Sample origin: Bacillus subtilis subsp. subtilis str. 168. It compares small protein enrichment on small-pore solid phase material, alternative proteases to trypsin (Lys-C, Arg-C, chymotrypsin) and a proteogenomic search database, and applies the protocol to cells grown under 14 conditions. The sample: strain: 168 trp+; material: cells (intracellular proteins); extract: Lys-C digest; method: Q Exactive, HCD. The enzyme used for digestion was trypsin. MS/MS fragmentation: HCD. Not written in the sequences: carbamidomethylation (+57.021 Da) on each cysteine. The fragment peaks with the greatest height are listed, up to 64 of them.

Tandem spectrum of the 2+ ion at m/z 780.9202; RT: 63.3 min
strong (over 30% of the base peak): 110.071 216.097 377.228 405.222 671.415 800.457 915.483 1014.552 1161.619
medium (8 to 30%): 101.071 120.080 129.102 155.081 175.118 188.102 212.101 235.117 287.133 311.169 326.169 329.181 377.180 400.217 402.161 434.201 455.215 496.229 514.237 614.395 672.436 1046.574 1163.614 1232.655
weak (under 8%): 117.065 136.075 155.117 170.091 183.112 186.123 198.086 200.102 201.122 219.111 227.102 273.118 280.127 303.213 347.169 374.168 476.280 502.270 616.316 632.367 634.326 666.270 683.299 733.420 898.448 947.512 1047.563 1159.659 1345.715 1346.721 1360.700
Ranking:
1) ISQAFVDEGPTLKR (confidence 99%)
PTMs: none; Molecular formula: C69H113N19O22; Precursor neutral mass: 1559.826 Da; Cleavage: one end was not made by the enzyme; Order taken from the database: I1-S2, P10-L12
Fragment matches: 101.07: Imm-Q, 120.08: Imm-F, 175.12: y1, 183.11: b2-H2O, 201.12: b2, 287.13: internal SQA, 303.21: y2, 311.17: b3-H2O, 329.18: b3, 347.17: internal QAF, 400.22: b4, 434.20: internal SQAF, 614.40: y5, 671.42: y6, 800.46: y7, 915.48: y8, 1014.55: y9, 1161.62: y10, 1232.66: y11